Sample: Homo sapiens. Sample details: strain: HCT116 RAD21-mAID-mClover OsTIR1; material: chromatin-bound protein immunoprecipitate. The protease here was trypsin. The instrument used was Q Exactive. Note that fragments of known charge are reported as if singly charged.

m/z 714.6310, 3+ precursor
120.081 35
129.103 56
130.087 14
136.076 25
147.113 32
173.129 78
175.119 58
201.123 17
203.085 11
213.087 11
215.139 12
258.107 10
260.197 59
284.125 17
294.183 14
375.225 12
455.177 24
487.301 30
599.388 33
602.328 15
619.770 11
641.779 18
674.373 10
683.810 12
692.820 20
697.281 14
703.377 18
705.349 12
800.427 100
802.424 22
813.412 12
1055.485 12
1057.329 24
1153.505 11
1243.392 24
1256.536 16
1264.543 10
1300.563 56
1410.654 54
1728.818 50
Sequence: SIDGTADDEDEGVPTDQAIR plus a calcium ion in place of two protons (+37.947 Da), site not determined (40%)
Observed mass: 2140.871 Da
Peaks accounted for:
120.081 35 unknown
129.103 56 unknown
130.087 14 unknown
136.076 25 unknown
147.113 32 unknown
173.129 78 a2
175.119 58 y1
201.123 17 b2
203.085 11 unknown
213.087 11 unknown
215.139 12 unknown
258.107 10 unknown
260.197 59 unknown
284.125 17 unknown
294.183 14 unknown
375.225 12 unknown
455.177 24 unknown
487.301 30 y4
599.388 33 unknown
602.328 15 y5
619.770 11 unknown
641.779 18 unknown
674.373 10 unknown
683.810 12 unknown
692.820 20 unknown
697.281 14 unknown
703.377 18 y6
705.349 12 unknown
800.427 100 y7
802.424 22 unknown
813.412 12 unknown
1055.485 12 unknown
1057.329 24 b10
1153.505 11 unknown
1243.392 24 b12
1256.536 16 unknown
1264.543 10 unknown
1300.563 56 unknown
1410.654 54 unknown
1728.818 50 unknown